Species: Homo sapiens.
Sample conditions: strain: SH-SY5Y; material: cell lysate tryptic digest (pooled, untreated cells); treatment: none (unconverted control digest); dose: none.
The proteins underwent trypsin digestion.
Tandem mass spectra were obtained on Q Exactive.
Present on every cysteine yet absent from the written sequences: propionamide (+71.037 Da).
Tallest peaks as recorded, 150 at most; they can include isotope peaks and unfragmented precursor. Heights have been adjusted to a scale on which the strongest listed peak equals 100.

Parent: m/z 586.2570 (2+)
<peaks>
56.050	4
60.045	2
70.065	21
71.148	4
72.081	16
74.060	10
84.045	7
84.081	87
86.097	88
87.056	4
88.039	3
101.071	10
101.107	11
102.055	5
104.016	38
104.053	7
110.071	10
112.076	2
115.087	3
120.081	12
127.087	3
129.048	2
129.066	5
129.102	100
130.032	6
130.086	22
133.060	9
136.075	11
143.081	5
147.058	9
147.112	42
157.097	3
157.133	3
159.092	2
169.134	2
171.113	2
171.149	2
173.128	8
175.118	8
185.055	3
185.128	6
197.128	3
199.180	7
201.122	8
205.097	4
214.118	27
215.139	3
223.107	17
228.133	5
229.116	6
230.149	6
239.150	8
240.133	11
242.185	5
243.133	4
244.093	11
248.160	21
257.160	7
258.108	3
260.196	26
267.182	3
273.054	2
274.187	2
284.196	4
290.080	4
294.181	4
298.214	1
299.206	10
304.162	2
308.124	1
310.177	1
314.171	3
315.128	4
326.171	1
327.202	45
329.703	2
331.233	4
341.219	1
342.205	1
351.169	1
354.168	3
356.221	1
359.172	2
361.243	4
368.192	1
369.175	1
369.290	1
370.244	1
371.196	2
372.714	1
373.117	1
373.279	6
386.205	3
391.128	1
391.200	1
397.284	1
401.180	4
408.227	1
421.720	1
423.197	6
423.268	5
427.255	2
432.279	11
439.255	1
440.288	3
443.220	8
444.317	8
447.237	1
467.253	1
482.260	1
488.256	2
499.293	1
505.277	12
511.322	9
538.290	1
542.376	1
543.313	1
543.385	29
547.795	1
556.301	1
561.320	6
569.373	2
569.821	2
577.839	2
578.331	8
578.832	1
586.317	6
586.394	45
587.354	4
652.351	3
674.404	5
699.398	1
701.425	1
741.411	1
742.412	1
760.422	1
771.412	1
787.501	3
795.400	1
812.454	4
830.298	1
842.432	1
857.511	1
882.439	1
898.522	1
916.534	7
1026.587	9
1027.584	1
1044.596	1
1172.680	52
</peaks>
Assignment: CDTEFPNFK [90%]
Precursor mass error: -1.8 ppm
Intensity explained: 30%
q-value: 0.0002
Protein: Replication protein A 70 kDa DNA-binding subunit (RPA1, P27694)
Protein positions: 503-511
Peak assignments: P immonium 70.065; T immonium 74.060; E-18 immonium 84.045; K-17 immonium 84.081; N immonium 87.056; D immonium 88.039; K immonium 101.107; E immonium 102.055; F immonium 120.081; y1-18 129.102; y1-17 130.086; a1 147.058; y1 147.112; b2 290.080; y2 294.181; b3-18 373.117; b3 391.128; y6^2 391.200; y3 408.227; y4 505.277; y5 652.351; y7 882.439
Likely interfering peptide: KQELLEALTK, charge 2, m/z 586.85; its peaks: y2 248.160; b2 257.160; y3 361.243; b3 386.205; y4 432.279; y6 674.404; b6 741.411; b7 812.454; y8 916.534; b9 1026.587; y9 1044.596